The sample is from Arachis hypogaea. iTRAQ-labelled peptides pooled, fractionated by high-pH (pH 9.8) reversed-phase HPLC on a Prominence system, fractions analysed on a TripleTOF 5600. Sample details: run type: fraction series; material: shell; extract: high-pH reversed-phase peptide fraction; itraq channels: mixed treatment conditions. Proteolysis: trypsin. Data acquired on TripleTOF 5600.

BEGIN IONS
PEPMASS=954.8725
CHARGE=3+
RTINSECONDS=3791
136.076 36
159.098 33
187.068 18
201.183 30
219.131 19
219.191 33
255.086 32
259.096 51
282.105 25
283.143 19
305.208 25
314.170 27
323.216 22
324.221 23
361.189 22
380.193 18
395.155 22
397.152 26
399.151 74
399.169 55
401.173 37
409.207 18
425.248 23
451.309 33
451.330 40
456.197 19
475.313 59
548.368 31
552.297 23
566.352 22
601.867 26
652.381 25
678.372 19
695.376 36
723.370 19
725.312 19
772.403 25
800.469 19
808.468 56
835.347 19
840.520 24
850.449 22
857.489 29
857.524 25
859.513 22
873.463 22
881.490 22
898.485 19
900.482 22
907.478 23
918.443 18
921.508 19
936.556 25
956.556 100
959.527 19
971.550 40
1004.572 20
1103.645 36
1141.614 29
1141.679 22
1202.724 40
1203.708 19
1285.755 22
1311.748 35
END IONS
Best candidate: (+304.21)-GLPIN(+0.98)GVFVTFTGLGLYLEDK(+304.21) [fairly confident]
Molecular formula: C121[13C]14H212N28[15N]2O37
Error: -2.9 ppm
Cleavages seen: 13 of 20
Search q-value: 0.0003
Peak assignments: y1 at 451.309, y2 at 566.352, y3 at 695.376, y4 at 808.468, y5 at 971.550, y7 at 1141.614, y9 at 1311.748, b2 at 475.313, b5 at 800.469, b6 at 857.489, b7 at 956.556, b8 at 1103.645, b9 at 1202.724, y3-NH3 at 678.372, b10-H2O at 1285.755, imm(Y) at 136.076, tag ion at 305.208